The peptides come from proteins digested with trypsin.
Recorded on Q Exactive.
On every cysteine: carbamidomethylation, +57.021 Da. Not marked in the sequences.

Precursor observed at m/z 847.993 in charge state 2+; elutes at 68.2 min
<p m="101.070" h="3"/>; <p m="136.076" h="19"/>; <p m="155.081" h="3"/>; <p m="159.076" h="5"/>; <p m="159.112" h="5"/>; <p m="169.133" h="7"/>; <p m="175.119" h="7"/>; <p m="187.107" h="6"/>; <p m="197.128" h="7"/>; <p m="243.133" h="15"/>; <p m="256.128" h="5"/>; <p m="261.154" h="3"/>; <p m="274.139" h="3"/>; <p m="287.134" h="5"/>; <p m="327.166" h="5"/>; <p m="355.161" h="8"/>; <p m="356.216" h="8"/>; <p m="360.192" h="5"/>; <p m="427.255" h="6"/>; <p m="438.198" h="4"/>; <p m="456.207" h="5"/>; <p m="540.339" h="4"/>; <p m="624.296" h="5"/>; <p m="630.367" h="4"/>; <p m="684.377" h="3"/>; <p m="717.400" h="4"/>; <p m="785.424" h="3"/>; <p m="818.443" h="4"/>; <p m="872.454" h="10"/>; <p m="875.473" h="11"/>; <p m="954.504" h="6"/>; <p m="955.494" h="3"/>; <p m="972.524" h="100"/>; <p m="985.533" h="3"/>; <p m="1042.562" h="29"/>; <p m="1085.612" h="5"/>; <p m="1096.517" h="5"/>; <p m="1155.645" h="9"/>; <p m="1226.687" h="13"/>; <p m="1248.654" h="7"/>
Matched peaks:
m/z 175.12: y1
m/z 684.38: y7
m/z 785.42: y8
m/z 872.45: y9
m/z 985.53: y10
m/z 1042.56: y11
m/z 1155.65: y12
m/z 1226.69: y13
m/z 243.13: b2
m/z 356.22: b3
m/z 540.34: b5
m/z 427.26: int(EIIA)
Possible identities:
1) IEIIAIGISTGGPNALR | 50%
2) LEIIAIGISTGGPNALR | 50%
These differ only by I and L, which have the same mass.
Likely co-fragmented peptide: SVSAQPEQTPAPVYLPGTSGVLWR (3+, m/z 847.44): b2 187.11, b3 274.14, y5 630.37, y6 717.40, y8 875.47, y9 972.52, y10 1085.61, b11 1096.52